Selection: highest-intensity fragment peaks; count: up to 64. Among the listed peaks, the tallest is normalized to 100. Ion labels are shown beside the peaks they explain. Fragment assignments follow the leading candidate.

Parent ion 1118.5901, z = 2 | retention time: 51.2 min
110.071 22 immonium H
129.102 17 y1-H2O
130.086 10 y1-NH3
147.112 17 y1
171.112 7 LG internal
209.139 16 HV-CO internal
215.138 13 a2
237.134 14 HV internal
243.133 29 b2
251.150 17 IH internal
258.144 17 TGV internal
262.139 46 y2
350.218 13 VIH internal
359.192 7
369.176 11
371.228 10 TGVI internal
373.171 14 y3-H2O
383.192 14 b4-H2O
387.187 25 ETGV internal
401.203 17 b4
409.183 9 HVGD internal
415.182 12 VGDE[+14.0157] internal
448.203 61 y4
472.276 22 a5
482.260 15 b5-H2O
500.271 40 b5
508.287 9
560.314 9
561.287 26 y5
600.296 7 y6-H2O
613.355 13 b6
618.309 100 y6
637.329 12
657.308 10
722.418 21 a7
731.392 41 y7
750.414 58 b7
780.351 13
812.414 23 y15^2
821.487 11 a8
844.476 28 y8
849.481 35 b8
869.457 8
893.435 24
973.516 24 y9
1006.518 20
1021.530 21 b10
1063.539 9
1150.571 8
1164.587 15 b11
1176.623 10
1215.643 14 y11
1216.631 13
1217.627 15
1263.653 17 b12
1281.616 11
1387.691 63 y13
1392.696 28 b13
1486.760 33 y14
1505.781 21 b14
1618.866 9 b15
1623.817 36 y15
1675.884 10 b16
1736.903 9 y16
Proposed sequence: IETGVIHVGDE[+14.0157]VELLGLGEDK [high, 85%]
Mods: methylation on E11
Molecular formula: C98H162N24O35
Theoretical neutral mass: 2235.1634 Da
Precursor mass error: +1.0 ppm
Explained intensity: 86%
Bonds covered: 16 of 20
Neutral mass: 2235.166 Da

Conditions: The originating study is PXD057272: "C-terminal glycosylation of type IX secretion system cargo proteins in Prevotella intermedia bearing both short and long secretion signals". Sample from Prevotella intermedia ATCC 25611 = DSM 20706. The sample: strain: ATCC 25611; medium: brain-heart infusion and tryptic soy broth with hemin, vitamin K and cysteine; time: 24 h growth. The enzyme used for digestion was trypsin. MS used: Orbitrap Fusion Lumos.